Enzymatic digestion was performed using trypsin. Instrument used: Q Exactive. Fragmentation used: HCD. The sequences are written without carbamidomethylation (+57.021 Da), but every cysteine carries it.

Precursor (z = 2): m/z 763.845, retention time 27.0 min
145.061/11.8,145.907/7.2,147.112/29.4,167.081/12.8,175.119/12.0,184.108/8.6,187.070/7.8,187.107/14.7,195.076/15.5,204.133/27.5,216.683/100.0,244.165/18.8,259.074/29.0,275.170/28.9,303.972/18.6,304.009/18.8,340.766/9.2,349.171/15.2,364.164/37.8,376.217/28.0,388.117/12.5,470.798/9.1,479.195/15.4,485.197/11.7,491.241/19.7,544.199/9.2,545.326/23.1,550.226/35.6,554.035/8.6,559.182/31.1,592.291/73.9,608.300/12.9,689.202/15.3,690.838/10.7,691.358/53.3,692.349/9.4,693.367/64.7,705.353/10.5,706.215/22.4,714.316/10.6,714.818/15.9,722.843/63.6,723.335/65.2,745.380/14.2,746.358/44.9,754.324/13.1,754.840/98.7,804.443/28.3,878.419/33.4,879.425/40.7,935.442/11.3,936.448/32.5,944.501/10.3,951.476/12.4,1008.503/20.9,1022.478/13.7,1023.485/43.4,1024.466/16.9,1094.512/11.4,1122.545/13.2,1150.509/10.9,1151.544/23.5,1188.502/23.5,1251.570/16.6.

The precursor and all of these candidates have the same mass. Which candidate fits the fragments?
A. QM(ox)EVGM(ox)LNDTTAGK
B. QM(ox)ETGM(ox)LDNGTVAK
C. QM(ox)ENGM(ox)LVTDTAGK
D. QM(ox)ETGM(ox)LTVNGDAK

Choice C, QM(ox)ENGM(ox)LVTDTAGK.

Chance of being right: 0.99
Peaks accounted for:
y(1): 147.11
y(2): 204.13
y(3): 275.17
y(4): 376.22
y(5): 491.24
y(6): 592.29
y(7): 691.36
y(8): 804.44
y(9): 951.48
y(10): 1008.50
y(11): 1122.55
y(12): 1251.57
y(2)-NH3: 187.11
y(10)-CH4SO: 944.50
b(2)-NH3: 259.07
b(3)-NH3: 388.12
b(5)-NH3: 559.18
b(6)-NH3: 706.22
prec-H2O^2: 754.84